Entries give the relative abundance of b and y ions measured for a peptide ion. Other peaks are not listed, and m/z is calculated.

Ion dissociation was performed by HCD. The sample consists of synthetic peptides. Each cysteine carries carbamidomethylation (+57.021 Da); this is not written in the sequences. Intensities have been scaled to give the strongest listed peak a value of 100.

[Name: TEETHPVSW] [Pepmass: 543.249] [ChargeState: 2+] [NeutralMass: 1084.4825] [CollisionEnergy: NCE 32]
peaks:
(205.10, 77)[y1] (231.10, 74)[b2]
(292.13, 100)[y2] (360.14, 5)[b3]
(391.20, 2)[y3] (397.69, 2)[b7++]
(461.19, 4)[b4] (488.25, 62)[y4]
(598.25, 42)[b5] (625.31, 11)[y5]
(695.30, 12)[b6] (726.36, 14)[y6]
(794.37, 28)[b7] (855.40, 61)[y7]
(881.40, 19)[b8] (984.44, 17)[y8]

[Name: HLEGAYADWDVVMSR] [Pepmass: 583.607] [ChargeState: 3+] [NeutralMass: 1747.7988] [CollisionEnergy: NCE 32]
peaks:
(175.12, 12)[y1] (246.63, 1)[y4++]
(251.15, 18)[b2] (254.63, 1)[b5++]
(262.15, 12)[y2] (296.17, 2)[y5++]
(336.16, 1)[b6++] (371.68, 3)[b7++]
(380.19, 6)[b3] (393.19, 45)[y3]
(429.19, 2)[b8++] (437.21, 4)[b4]
(492.26, 100)[y4] (508.25, 44)[b5]
(522.23, 1)[b9++] (579.75, 1)[b10++]
(591.33, 66)[y5] (629.28, 2)[b11++]
(671.31, 45)[b6] (706.36, 81)[y6]
(742.35, 25)[b7] (857.38, 78)[b8]
(892.43, 20)[y7] (1007.46, 15)[y8]
(1043.46, 3)[b9] (1078.50, 3)[y9]
(1158.49, 28)[b10] (1257.55, 3)[b11]

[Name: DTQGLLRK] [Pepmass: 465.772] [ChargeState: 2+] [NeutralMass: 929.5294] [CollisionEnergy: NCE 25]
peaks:
(147.11, 55)[y1] (217.08, 34)[b2]
(303.21, 8)[y2] (345.14, 8)[b3]
(357.73, 43)[y6++] (392.72, 6)[b7++]
(402.16, 10)[b4] (408.26, 90)[y7++]
(416.30, 20)[y3] (529.38, 14)[y4]
(586.40, 100)[y5] (714.46, 57)[y6]

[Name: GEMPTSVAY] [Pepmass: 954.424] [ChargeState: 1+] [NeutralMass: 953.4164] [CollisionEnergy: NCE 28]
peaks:
(182.08, 2)[y1] (187.07, 7)[b2]
(253.12, 9)[y2] (318.11, 20)[b3]
(352.19, 1)[y3] (415.16, 6)[b4]
(439.22, 5)[y4] (603.24, 19)[b6]
(637.32, 100)[y6] (702.31, 57)[b7]
(768.36, 19)[y7] (773.35, 22)[b8]

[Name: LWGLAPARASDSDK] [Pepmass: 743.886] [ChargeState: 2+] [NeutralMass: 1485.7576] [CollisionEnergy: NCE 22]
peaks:
(147.11, 32)[y1] (262.14, 14)[y2]
(300.17, 24)[b2] (349.17, 97)[y3]
(357.19, 48)[b3] (470.28, 20)[b4]
(541.31, 46)[b5] (594.30, 55)[y12++]
(687.34, 57)[y13++] (946.46, 100)[y9]
(1017.50, 48)[y10] (1138.60, 65)[b11]
(1187.60, 65)[y12] (1340.66, 34)[b13]

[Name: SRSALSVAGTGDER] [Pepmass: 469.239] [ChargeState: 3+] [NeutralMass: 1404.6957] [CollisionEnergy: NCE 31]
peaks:
(175.12, 17)[y1] (289.13, 5)[y5++]
(301.67, 6)[b6++] (304.16, 77)[y2]
(331.17, 1)[b3] (351.20, 3)[b7++]
(386.72, 1)[b8++] (402.21, 10)[b4]
(419.19, 5)[y3] (476.21, 34)[y4]
(515.29, 21)[b5] (577.26, 20)[y5]
(602.33, 100)[b6] (634.28, 94)[y6]
(701.39, 71)[b7] (705.32, 55)[y7]
(772.43, 11)[b8] (804.38, 3)[y8]
(829.45, 9)[b9] (891.42, 1)[y9]

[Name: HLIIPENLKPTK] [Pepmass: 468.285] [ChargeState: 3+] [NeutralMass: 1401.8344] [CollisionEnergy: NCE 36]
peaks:
(147.11, 19)[y1] (248.16, 15)[y2]
(251.15, 84)[b2] (287.69, 1)[b5++]
(345.21, 67)[y3] (364.23, 86)[b3]
(463.77, 19)[y8++] (473.31, 19)[y4]
(477.32, 100)[b4] (586.39, 9)[y5]
(700.44, 15)[y6] (703.41, 7)[b6]
(817.46, 5)[b7] (829.48, 10)[y7]
(926.53, 16)[y8] (930.54, 1)[b8]

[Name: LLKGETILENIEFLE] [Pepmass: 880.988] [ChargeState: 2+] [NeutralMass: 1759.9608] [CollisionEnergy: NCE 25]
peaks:
(148.06, 24)[y1] (227.18, 9)[b2]
(261.14, 100)[y2] (355.27, 5)[b3]
(408.21, 46)[y3] (412.29, 2)[b4]
(499.30, 3)[b9++] (537.26, 26)[y4]
(541.33, 16)[b5] (556.32, 28)[b10++]
(612.86, 27)[b11++] (642.38, 26)[b6]
(650.34, 7)[y5] (677.38, 80)[b12++]
(750.92, 74)[b13++] (755.47, 52)[b7]
(764.38, 9)[y6] (807.46, 21)[b14++]
(868.55, 36)[b8] (893.43, 9)[y7]
(997.59, 39)[b9] (1006.51, 13)[y8]
(1111.64, 29)[b10] (1119.59, 2)[y9]
(1224.72, 39)[b11] (1353.76, 67)[b12]
(1500.83, 48)[b13] (1534.80, 4)[y13]
(1613.91, 2)[b14]

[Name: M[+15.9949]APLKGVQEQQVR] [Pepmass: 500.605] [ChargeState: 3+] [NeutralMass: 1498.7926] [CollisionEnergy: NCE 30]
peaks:
(175.12, 9)[y1] (219.08, 17)[b2]
(265.66, 1)[y4++] (274.19, 4)[y2]
(394.21, 1)[y6++] (402.25, 9)[y3]
(429.22, 1)[b4] (443.74, 8)[y7++]
(530.30, 15)[y4] (536.30, 33)[y9++]
(592.84, 10)[y10++] (614.33, 1)[b6]
(641.37, 100)[y11++] (659.35, 19)[y5]
(676.89, 11)[y12++] (713.40, 1)[b7]
(787.41, 15)[y6] (886.47, 11)[y7]
(943.50, 27)[y8] (1071.59, 8)[y9]
(1184.67, 1)[y10]

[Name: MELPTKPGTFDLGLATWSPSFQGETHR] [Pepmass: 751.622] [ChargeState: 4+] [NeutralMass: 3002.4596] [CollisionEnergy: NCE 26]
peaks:
(175.12, 3)[y1] (207.12, 1)[y3++]
(261.09, 100)[b2] (300.15, 1)[y5++]
(312.18, 2)[y2] (364.18, 1)[y6++]
(374.17, 30)[b3] (399.21, 1)[b7++]
(413.23, 3)[y3] (437.71, 1)[y7++]
(471.23, 1)[b4] (478.22, 1)[y12+++]
(481.23, 1)[y8++] (529.75, 29)[y9++]
(539.60, 1)[y14+++] (542.27, 1)[y4]
(551.78, 1)[b10++] (572.27, 1)[b5]
(573.27, 18)[y10++] (596.30, 1)[y16+++]
(599.29, 7)[y5] (609.30, 4)[b11++]
(665.84, 2)[b12++] (666.31, 14)[y11++]
(694.35, 5)[b13++] (700.37, 1)[b6]
(716.83, 18)[y12++] (717.35, 15)[y19+++]
(727.35, 4)[y6] (736.36, 1)[y20+++]
(750.89, 2)[b14++] (752.35, 49)[y13++]
(768.71, 1)[y21+++] (786.41, 2)[b15++]
(808.89, 6)[y14++] (811.40, 2)[y22+++]
(836.93, 1)[b16++] (837.41, 17)[y15++]
(845.09, 1)[y23+++] (854.44, 1)[b8]
(874.42, 2)[y7] (877.44, 39)[y24+++]
(893.95, 3)[y16++] (915.13, 12)[y25+++]
(951.46, 2)[y17++] (955.49, 2)[b9]
(958.15, 3)[y26+++] (961.45, 2)[y8]
(973.49, 1)[b18++] (1058.50, 21)[y9]
(1102.56, 1)[b10] (1145.53, 10)[y10]
(1152.56, 7)[y21++] (1217.59, 4)[b11]
(1330.67, 1)[b12] (1331.61, 3)[y11]
(1387.69, 2)[b13] (1432.66, 1)[y12]
(1503.70, 1)[y13]